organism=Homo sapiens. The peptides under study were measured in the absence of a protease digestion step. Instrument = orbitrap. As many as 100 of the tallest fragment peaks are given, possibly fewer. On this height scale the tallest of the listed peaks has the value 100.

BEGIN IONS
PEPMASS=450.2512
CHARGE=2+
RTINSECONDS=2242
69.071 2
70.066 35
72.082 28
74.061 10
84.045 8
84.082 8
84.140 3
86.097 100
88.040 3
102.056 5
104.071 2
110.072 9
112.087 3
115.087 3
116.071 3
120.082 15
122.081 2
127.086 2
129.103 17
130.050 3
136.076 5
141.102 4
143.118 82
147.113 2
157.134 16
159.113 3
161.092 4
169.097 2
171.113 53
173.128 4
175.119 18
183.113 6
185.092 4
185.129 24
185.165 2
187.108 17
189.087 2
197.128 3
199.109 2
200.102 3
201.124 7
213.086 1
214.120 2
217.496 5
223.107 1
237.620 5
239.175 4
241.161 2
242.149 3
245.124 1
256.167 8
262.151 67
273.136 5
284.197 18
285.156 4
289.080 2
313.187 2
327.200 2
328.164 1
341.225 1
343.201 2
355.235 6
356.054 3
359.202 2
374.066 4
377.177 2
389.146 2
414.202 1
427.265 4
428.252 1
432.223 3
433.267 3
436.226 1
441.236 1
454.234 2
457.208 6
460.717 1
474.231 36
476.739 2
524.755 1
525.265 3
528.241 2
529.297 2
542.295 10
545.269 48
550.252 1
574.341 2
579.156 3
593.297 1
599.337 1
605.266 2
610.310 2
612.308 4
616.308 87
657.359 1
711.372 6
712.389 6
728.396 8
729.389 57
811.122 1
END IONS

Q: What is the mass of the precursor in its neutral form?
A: The value is 898.488 Da, the product of (m/z − 1.00728) and 2.

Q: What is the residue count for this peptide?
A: 9 residues long.

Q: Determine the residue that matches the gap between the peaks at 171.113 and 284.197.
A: Gap: 113.084 | Match: leucine or isoleucine (L/I) | Residue mass: 113.084

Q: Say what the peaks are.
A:
175.119 y(1)+
262.151 y(2)+
377.177 y(3)+
474.231 y(4)+
237.620 y(4)++
545.269 y(5)+
273.136 y(5)++
616.308 y(6)+
729.389 y(7)+
171.113 b(2)+
284.197 b(3)+
355.235 b(4)+
245.124 y(2)-NH3+
457.208 y(4)-NH3+
528.241 y(5)-NH3+
711.372 y(7)-H2O+
143.118 a(2)+
141.102 int. AP-CO
157.134 int. IA-CO
169.097 int. AP
185.092 int. PD-CO
185.129 int. IA
213.086 int. PD
256.167 int. IAA
70.066 imm P
72.082 imm V
86.097 imm L/I
88.040 imm D
112.087 imm R-NH3

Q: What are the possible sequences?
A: AVIAAPDSR [almost certain, 99%]